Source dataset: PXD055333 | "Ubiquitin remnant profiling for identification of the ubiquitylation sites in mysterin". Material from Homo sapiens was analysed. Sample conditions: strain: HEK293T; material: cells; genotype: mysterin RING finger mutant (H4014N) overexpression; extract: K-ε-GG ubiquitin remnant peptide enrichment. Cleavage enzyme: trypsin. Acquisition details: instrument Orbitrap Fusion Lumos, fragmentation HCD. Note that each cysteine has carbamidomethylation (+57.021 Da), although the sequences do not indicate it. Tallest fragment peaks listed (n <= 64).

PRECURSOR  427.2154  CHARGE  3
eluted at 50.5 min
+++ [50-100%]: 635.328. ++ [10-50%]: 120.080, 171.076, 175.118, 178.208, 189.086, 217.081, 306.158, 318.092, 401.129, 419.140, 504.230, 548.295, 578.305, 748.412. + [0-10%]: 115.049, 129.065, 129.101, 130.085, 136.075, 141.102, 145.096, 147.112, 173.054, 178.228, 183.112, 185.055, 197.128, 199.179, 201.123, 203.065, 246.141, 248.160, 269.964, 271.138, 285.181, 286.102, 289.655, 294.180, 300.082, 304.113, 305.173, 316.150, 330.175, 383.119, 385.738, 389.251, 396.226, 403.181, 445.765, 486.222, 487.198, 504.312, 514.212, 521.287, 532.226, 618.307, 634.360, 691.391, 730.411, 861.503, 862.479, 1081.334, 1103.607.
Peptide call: TDSDIISK[GG]MR
Estimated confidence: high
Modifications: a diglycine remnant of ubiquitin on K8; Theoretical neutral mass: 1278.6238 Da; Error: +0.4 ppm; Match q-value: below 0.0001; Protein: U2 small nuclear ribonucleoprotein B'' (SNRPB2, P08579); Protein positions: 86-95; Precursor neutral mass: 1278.624 Da
Matched peaks:
175.118,y1
183.112,internal-IS-H2O
185.055,internal-DS-H2O
189.086,a2
201.123,internal-IS
203.065,internal-DS
217.081,b2
286.102,b3-H2O
300.082,internal-DSD-H2O
304.113,b3
306.158,y2
316.150,internal-SDI
318.092,internal-DSD
330.175,internal-SK[GG]
401.129,b4-H2O
419.140,b4
504.230,a5
514.212,b5-H2O
532.226,b5
548.295,y3
618.307,y4-NH3
635.328,y4
748.412,y5
861.503,y6